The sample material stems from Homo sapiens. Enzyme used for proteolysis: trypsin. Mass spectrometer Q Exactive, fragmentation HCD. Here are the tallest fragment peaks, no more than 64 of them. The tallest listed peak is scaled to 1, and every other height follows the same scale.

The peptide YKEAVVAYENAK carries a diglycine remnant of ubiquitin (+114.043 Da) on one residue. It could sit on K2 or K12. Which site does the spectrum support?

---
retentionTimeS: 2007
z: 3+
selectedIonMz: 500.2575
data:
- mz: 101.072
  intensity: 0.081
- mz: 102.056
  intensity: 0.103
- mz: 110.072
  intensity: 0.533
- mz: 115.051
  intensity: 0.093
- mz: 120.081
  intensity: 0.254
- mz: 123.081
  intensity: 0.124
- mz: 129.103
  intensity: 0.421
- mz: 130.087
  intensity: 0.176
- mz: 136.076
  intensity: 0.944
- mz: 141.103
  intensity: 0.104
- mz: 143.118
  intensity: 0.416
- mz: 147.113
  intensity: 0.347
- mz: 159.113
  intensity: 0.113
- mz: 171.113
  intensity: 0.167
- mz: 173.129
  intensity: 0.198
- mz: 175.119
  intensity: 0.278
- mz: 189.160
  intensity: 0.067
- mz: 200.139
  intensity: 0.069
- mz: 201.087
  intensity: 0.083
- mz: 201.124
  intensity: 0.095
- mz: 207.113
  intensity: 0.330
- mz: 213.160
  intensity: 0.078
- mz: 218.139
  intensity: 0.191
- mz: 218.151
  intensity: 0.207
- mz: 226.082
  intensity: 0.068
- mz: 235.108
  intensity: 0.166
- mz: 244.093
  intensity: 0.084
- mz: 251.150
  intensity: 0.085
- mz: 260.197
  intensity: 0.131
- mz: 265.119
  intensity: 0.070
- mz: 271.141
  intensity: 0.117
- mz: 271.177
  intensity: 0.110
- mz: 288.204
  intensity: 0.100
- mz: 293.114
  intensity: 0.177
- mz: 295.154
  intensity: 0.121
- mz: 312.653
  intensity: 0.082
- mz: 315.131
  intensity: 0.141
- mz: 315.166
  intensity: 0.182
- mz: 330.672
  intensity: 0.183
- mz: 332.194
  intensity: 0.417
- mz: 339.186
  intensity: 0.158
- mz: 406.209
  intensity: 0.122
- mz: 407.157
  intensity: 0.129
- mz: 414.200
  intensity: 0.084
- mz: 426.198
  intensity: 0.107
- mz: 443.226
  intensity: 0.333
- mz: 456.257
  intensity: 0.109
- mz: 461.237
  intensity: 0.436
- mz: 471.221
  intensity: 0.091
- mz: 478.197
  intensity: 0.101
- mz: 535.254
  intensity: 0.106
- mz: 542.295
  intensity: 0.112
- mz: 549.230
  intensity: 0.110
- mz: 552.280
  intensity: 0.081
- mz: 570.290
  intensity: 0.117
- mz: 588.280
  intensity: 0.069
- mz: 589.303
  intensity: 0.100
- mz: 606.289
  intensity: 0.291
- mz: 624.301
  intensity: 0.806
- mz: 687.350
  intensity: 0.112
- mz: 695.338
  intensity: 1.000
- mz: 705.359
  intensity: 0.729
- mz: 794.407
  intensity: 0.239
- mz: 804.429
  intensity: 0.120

Site: K2. Peptide: YK(gg)EAVVAYENAK. K2, not K12, is consistent with y5 at 624.301, y6 at 695.338 and b5 at 705.359.

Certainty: 99%
Assignments: 102.056 is E immonium; 129.103 is y1-H2O; 130.087 is y1-NH3; 136.076 is Y immonium; 143.118 is int(AV-CO); 147.113 is y1; 171.113 is int(AV); 200.139 is y2-H2O; 201.087 is int(EA); 201.124 is y2-NH3; 207.113 is int(AY-CO); 218.151 is y2; 226.082 is int(EN-H2O); 235.108 is int(AY); 244.093 is int(EN); 265.119 is int(YE-CO); 293.114 is int(YE); 312.653 is y5 2+; 315.131 is int(ENA); 315.166 is y3-NH3; 332.194 is y3; 406.209 is b2; 407.157 is int(YEN); 443.226 is y4-H2O; 461.237 is y4; 478.197 is int(AYEN); 535.254 is b3; 542.295 is int(K(gg)EAV); 588.280 is b4-H2O; 606.289 is b4; 624.301 is y5; 687.350 is b5-H2O; 695.338 is y6; 705.359 is b5; 794.407 is y7; 804.429 is b6